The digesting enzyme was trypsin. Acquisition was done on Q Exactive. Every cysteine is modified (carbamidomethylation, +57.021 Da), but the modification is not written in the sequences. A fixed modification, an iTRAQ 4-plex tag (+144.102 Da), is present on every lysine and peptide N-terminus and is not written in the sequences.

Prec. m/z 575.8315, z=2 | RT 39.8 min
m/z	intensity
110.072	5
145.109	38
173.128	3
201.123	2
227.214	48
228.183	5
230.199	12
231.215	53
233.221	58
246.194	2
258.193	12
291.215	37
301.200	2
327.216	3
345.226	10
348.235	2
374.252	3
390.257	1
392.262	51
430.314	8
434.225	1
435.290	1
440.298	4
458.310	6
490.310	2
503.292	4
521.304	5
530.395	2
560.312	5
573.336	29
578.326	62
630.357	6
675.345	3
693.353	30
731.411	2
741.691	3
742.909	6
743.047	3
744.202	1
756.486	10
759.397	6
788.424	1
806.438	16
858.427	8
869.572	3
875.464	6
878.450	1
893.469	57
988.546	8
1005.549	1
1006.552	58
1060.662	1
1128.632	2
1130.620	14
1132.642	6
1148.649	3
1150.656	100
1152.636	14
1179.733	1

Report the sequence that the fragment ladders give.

With a charge of 2+, the precursor at m/z 575.8315 amounts to 1149.648 Da as a neutral molecule.

Reading from the C-terminal end, the y series starts at water plus a proton (19.018):
y1 291.215: +272.197 = K(+144.10)
y2 392.262: +101.047 = T
y3 521.304: +129.042 = E
y4 578.326: +57.022 = G
y5 693.353: +115.027 = possibly D
y6 806.438: +113.085 = L/I
y7 893.469: +87.031 = S
Between the last y ion and the whole peptide (MH+): 257.19 = L/I with the terminal +144.10

b series, read from the N-terminus, beginning at a proton (1.007):
b1 258.193: +257.186 = L/I with the terminal +144.10
b2 345.226: +87.033 = S
b3 458.310: +113.084 = L/I
b4 573.336: +115.026 = possibly D
b5 630.357: +57.021 = G
b6 759.397: +129.040 = E
(MH+ - H2O) less the final b ion: 373.25 = a mass that would fit K(+144.10) + T

That gives LSL[115.026 Da]GETK; these steps do not settle the rest. L is written for L/I.

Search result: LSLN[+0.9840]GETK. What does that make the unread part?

N[+0.9840] accounts for the 115.026 gap (calc. 115.027).
The peptide's calculated mass is 1149.648 Da.

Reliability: secure, 99%
Annotation: 145.109 intact tag; 173.128 SL-CO internal; 201.123 SL internal; 230.199 a1; 258.193 b1; 291.215 y1; 327.216 b2-H2O; 345.226 b2; 374.252 y2-H2O; 392.262 y2; 430.314 a3; 440.298 b3-H2O; 458.310 b3; 503.292 y3-H2O; 521.304 y3; 560.312 y4-H2O; 573.336 b4; 578.326 y4; 630.357 b5; 675.345 y5-H2O; 693.353 y5; 759.397 b6; 788.424 y6-H2O; 806.438 y6; 875.464 y7-H2O; 893.469 y7; 1150.656 parent